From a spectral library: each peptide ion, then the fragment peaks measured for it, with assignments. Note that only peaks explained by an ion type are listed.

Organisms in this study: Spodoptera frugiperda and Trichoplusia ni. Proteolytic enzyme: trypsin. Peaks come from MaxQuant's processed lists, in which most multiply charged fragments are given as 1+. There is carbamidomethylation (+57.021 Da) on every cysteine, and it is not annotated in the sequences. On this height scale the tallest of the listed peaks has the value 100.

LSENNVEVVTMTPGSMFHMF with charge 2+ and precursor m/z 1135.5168
110.071 20 H immonium
120.081 11 F immonium
183.113 15 b2-18
201.123 15 b2
214.118 9 NV internal
217.082 10 SE internal
226.082 9 EN-18 internal
229.092 24 NN internal
229.117 9 VE internal
244.092 15 EN internal
269.106 36 HM internal
285.134 28 FH internal
297.127 8 y2
312.155 13 b3-18
331.124 13 SEN internal
340.124 9 ENN-18 internal
343.161 9 NVE internal
358.134 9 ENN internal
416.173 31 y3-18
434.185 56 y3
457.201 16 ENNV internal
520.219 16 PGSMF internal
541.222 27 b5-17
558.248 17 b5
581.252 17 y4
640.294 22 b6-17
657.279 48 PGSMFH internal
769.338 9 b7-17
856.342 8 y7
953.399 100 y8
1054.445 25 y9
1286.533 26 y11
1385.603 20 y12
1484.672 10 y13
1613.725 9 y14
Estimated confidence: very high

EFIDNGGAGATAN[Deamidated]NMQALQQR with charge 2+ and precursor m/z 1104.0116
120.081 7 F immonium
172.072 5 NG internal
175.119 27 y1
229.093 4 NGG internal
229.118 7 ID internal
230.077 6 DN internal
249.124 29 a2
259.108 10 b2-18
277.118 36 b2
286.151 6 y2-17
287.099 3 DNG internal
303.177 25 y2
343.164 4 IDN internal
372.192 10 b3-18
376.186 5 FID internal
414.208 6 y3-17
431.237 39 y3
487.218 4 b4-18
544.321 27 y4
615.357 35 y5
658.284 10 b6-18
659.272 13 b6-17
715.302 6 b7-18
716.291 10 b7-17
743.417 20 y6
787.330 5 b8-17
874.456 26 y7
971.469 8 y8-17
988.499 100 y8
1157.537 5 y10-17
1174.564 55 y10
1275.613 53 y11
1346.650 20 y12
1386.650 7 y13-17
1403.669 67 y13
1474.706 18 y14
1531.727 17 y15
1588.753 21 y16
1702.787 4 y17
Estimated confidence: very high

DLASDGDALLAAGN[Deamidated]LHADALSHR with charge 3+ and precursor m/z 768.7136
110.072 22 H immonium
157.134 6 LA-28 internal
175.119 22 y1
185.129 8 LA internal
199.181 10 LL-28 internal
201.123 100 a2
227.175 6 LL internal
229.118 51 b2
244.093 6 GDA internal
300.157 15 b3
399.214 7 y3
583.333 16 y5
698.359 11 y6
906.452 38 y8
1019.541 36 y9
1134.565 15 y10
1191.587 32 y11
1262.626 13 y12
1333.659 36 y13
1429.719 5 y14-17
1446.739 21 y14
Estimated confidence: very high